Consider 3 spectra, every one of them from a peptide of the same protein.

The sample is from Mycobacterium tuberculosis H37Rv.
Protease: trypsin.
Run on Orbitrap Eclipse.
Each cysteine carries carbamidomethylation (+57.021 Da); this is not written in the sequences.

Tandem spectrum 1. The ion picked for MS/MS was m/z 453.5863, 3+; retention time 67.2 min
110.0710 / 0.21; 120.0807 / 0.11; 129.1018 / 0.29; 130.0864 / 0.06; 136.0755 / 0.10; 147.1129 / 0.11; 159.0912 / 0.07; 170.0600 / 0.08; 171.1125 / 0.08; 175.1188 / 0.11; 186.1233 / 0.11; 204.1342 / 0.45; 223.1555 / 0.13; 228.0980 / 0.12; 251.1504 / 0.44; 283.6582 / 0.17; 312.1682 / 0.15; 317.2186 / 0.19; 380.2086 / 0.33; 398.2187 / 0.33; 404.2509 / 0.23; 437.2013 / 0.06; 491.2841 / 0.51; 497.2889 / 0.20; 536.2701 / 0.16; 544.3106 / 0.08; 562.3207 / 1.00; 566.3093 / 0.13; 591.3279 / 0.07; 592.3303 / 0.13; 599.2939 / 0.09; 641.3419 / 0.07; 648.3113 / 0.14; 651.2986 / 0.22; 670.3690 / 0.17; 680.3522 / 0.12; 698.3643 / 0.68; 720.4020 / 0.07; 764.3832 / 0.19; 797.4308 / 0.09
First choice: HLFVSGGVASSLGK (0.99)
Annotated peaks: 110.07 imm H | 120.08 imm F | 129.10 y1-H2O | 130.09 y1-NH3 | 147.11 y1 | 171.11 int(VA) | 186.12 y2-H2O | 204.13 y2 | 223.16 a2 | 251.15 b2 | 283.66 b5-H2O++ | 312.17 b6-H2O++ | 317.22 y3 | 380.21 b3-H2O | 398.22 b3 | 404.25 y4 | 491.28 y5 | 497.29 b4 | 544.31 y6-H2O | 562.32 y6 | 566.31 b5-H2O | 641.34 b6 | 670.37 a7 | 680.35 b7-H2O | 698.36 b7 | 797.43 b8

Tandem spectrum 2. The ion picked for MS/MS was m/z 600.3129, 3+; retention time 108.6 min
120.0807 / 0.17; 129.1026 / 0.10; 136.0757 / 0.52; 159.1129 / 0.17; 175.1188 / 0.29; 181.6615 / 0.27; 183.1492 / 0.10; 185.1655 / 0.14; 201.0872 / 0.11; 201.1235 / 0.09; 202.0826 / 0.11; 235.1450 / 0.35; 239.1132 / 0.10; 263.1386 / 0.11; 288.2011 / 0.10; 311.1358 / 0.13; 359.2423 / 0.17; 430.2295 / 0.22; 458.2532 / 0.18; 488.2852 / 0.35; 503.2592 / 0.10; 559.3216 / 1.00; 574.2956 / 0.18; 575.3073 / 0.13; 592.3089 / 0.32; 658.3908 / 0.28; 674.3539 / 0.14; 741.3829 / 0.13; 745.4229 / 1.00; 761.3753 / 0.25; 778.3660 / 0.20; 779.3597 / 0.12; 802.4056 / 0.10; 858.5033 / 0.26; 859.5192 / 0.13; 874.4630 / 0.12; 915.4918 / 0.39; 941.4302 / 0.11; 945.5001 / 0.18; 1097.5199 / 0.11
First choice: YVELSDAYLSVAEALR (0.99)
Annotated peaks: 136.08 imm Y | 175.12 y1 | 201.09 int(AE) | 201.12 int(LS) | 235.15 a2 | 263.14 b2 | 288.20 y2 | 359.24 y3 | 488.29 y4 | 559.32 y5 | 574.30 b5-H2O | 658.39 y6 | 745.42 y7 | 778.37 b7 | 858.50 y8 | 941.43 b8

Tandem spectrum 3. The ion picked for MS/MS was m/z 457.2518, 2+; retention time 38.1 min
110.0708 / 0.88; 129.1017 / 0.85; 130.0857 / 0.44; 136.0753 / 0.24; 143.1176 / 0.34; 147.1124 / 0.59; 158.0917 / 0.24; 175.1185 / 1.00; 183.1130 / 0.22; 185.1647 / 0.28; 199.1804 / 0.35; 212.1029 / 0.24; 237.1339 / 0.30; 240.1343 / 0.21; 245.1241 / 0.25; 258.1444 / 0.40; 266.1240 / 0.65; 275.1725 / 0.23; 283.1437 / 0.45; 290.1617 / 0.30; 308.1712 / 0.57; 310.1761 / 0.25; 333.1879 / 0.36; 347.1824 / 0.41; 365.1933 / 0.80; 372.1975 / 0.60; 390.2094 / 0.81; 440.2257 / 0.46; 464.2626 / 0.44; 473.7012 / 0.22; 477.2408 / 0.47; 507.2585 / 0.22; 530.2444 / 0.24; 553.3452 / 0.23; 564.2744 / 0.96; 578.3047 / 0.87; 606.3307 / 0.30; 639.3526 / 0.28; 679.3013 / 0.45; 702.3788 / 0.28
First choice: GLHVTMQK (0.99)
Annotated peaks: 110.07 imm H | 129.10 y1-H2O | 130.09 y1-NH3 | 143.12 a2 | 147.11 y1 | 245.12 y4-H2O++ | 258.14 y2-NH3 | 275.17 y2 | 290.16 b3-H2O | 308.17 b3 | 372.20 y6++ | 507.26 y4 | 606.33 y5
Probable second peptide in the scan: HQVVNLDSSGASR (3+, m/z 457.23): 175.12 y1 | 266.12 b2 | 333.19 y3 | 365.19 b3 | 390.21 y4 | 464.26 b4 | 477.24 y5 | 564.27 y6 | 578.30 b5 | 679.30 y7

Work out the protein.
CTP synthase (pyrG, P9WHK7).

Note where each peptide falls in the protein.
HLFVSGGVASSLGK (11-24), GLHVTMQK (39-46), YVELSDAYLSVAEALR (310-325).

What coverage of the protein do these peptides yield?
covered=38; length=586 residues; coverage=6%